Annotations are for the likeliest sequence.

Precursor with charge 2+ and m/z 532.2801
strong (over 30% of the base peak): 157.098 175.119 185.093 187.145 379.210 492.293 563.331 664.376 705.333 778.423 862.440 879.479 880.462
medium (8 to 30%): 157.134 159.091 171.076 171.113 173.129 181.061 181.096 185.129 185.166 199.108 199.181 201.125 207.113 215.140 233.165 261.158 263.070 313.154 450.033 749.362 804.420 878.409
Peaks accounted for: y1 (175.119); y3 (379.210); y4 (492.293); y5 (563.331); y6 (664.376); y7 (778.423); y8 (879.479); b2 (185.093); y8-NH3 (862.440); a2 (157.098); internal-AL-CO (157.134); internal-LG (171.113); internal-PT-H2O (181.096); internal-AL (185.129); internal-PT (199.108); internal-PTN (313.154)
Rank 1: SPTNTALGFR (prob. 99%)
Mods: none
Precursor mass error: -0.2 ppm
Explained intensity: 65%
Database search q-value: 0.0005
From protein: 26S proteasome regulatory subunit 3 (RPN3, B8CE75)
Protein positions: 106-115
Observed mass: 1062.546 Da
Order not shown by the fragments: S1-P2, G8-F9

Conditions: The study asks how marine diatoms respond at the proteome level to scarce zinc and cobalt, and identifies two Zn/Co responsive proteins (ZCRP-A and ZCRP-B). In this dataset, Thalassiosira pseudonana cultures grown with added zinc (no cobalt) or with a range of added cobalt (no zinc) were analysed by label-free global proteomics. Sample conditions: organism: Thalassiosira pseudonana; strain: CCMP1335; material: whole cells; treatment: cobalt added (no zinc); time: log phase; medium: EDTA-buffered trace metal seawater medium. Protease used: trypsin. Spectra were acquired on Q Exactive.